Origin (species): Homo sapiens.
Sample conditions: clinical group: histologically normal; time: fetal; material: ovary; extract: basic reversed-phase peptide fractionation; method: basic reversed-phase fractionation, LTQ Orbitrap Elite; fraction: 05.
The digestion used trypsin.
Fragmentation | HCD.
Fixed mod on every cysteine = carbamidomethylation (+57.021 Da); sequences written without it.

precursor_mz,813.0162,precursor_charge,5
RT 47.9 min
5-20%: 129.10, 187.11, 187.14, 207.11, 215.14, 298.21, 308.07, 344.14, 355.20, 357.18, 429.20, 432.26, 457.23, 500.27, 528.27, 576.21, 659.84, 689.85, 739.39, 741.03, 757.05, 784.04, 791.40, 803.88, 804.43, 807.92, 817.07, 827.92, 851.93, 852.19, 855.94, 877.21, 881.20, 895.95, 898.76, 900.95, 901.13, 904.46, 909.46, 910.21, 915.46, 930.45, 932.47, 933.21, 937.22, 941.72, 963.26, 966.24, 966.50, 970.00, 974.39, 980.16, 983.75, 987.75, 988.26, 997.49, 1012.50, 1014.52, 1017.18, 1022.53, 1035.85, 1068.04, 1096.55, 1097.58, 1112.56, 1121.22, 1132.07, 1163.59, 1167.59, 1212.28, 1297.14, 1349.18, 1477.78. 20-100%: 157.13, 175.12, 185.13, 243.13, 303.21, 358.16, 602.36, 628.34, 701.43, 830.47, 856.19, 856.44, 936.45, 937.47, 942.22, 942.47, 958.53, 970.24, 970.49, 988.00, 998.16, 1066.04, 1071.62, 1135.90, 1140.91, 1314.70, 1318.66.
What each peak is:
a2: 157.13
y1: 175.12
b2: 185.13
b3: 298.21
y2: 303.21
internal EDV: 344.14
internal PEK: 355.20
internal NLE: 357.18
internal LED: 358.16
internal ALED: 429.20
y3: 432.26
internal LEDV: 457.23
y5: 602.36
y6: 701.43
y12^2+: 739.39
y13^2+: 807.92
y7: 830.47
y25^3+: 937.47
y8: 958.53
y17-18^2+: 970.00
y26^3+: 980.16
b27^3+: 997.49
y18^2+: 1022.53
y19^2+: 1066.04
y9: 1071.62
y30^3+: 1140.91
y32^3+: 1212.28
y11: 1314.70
y12: 1477.78
Candidate: IALEDVPEKQKNLEEGHSSTVAAHYNELQEVGLEKR, near certain
Mods: none
Chemical formula: C175H282N50O61
Bonds covered: 19 of 35
Source protein: mRNA cap guanine-N(7) methyltransferase (RNMT, O43148)
Location: 129-164
Neutral mass: 4060.045 Da